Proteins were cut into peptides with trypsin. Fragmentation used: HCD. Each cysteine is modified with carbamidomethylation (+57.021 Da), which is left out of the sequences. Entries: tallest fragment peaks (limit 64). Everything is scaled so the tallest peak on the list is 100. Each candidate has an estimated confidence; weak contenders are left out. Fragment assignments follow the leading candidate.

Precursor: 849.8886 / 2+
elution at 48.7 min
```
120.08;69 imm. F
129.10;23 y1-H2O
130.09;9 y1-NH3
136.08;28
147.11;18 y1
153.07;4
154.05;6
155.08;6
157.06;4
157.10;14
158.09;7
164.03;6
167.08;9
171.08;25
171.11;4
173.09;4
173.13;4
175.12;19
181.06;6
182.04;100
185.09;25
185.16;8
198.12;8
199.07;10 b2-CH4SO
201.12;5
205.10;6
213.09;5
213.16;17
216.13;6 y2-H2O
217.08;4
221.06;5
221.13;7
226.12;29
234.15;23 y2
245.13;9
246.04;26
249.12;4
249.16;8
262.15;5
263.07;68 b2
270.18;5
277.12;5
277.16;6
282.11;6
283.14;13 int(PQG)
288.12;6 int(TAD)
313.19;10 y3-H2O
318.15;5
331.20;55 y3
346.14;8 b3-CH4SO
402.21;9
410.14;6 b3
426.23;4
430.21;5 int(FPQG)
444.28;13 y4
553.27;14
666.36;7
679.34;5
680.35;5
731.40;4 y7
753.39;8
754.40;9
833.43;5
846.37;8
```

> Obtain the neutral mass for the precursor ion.
1697.763 Da, where the mass equals 2 times (m/z − 1.00728).

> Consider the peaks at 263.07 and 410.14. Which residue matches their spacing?
The match is phenylalanine (F): gap 147.07, residue mass 147.07.

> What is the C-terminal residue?
Lysine [K].

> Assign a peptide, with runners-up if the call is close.
  DM(+15.99)FPQGFETADLPSK - 0.99